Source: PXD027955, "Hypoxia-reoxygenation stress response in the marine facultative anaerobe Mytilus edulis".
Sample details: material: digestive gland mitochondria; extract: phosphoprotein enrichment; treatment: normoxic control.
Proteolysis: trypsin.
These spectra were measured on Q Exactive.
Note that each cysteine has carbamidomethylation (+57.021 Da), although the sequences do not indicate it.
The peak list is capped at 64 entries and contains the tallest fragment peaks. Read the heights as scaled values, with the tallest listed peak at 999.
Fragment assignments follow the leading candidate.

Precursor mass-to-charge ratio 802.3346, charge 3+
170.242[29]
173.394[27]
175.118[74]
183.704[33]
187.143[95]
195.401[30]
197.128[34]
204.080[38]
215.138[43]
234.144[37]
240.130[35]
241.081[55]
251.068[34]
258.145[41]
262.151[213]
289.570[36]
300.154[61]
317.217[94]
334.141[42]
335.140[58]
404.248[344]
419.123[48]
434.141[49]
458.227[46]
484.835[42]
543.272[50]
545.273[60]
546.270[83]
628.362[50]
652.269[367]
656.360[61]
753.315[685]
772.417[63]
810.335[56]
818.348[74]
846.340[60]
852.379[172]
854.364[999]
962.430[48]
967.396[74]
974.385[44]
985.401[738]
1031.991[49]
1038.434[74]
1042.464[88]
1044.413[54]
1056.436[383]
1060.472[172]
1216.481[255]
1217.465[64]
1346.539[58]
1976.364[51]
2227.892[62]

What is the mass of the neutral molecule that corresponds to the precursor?
2403.982 Da, i.e. (m/z − 1.00728) × 3.

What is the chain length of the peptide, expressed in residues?
Residues: 20.

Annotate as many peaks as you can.
175.12 [y1]; 187.14 [a2]; 197.13 [b2-18]; 215.14 [b2]; 258.15 [int(EK)]; 262.15 [y2]; 334.14 [int(MTT)]; 419.12 [int(EEC)]; 458.23 [b4]; 652.27 [y5]; 753.32 [y6]; 854.36 [y7]; 967.40 [y8-18]; 974.39 [y16^2]; 985.40 [y8]; 1038.43 [y9-18]; 1042.46 [b9-18]; 1056.44 [y9]; 1060.47 [b9]; 1216.48 [y10]

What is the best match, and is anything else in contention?
ITNEKESEEECAMTTCTESR (0.99)

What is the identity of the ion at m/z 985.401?
The m/z 985.401 peak is y8, meaning the last 8 residues (MTTCTESR), charge 1+.

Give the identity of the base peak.
The peak at m/z 854.364 is the ion y7, which here means the last 7 residues (TTCTESR), charge 1+.

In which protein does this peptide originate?
Integrin alpha-2 domain-containing protein (MEDL_40391, A0A8S3T9D7), residues 355 to 374.

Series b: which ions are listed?
b2, b4 and b9.